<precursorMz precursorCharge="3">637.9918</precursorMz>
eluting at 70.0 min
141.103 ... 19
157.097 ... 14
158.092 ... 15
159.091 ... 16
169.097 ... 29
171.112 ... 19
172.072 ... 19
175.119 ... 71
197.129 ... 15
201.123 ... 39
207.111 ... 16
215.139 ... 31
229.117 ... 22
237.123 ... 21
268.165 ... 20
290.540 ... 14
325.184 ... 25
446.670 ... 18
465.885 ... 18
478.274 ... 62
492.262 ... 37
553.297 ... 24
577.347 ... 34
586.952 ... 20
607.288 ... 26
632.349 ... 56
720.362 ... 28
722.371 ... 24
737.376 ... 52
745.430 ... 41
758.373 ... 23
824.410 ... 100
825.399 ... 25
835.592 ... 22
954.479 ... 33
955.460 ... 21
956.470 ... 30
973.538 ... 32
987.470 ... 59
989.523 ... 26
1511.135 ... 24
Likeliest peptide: PAVGIDLGTTYSC[+57.0215]VGVFR, confident
Modified residues: carbamidomethylation on C13
Theoretical neutral mass: 1910.9560 Da
Precursor error: -1.3 ppm
Species: Madurella mycetomatis
Fragment assignments: 175.12 = y1; 478.27 = y4; 577.35 = y5; 737.38 = y6; 824.41 = y7; 987.47 = y8; 169.10 = b2; 268.17 = b3; 325.18 = b4; 553.30 = b6; 158.09 = y1-NH3; 141.10 = a2; 157.10 = internal VG; 171.11 = internal AV; 201.12 = internal ID-CO; 229.12 = internal ID

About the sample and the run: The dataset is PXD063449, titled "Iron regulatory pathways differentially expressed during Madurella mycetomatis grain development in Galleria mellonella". Species sampled: Madurella mycetomatis. Recorded for this sample: strain: MM55; material: mycelia; treatment: iron limitation; time: 7 days; medium: iron-deplete yeast nitrogen base with glucose and glutamine, pH 6.5; extract: SDS lysate, FASP tryptic digest. Proteins were cut into peptides with trypsin. Fragment spectra were generated by HCD and measured on Q Exactive.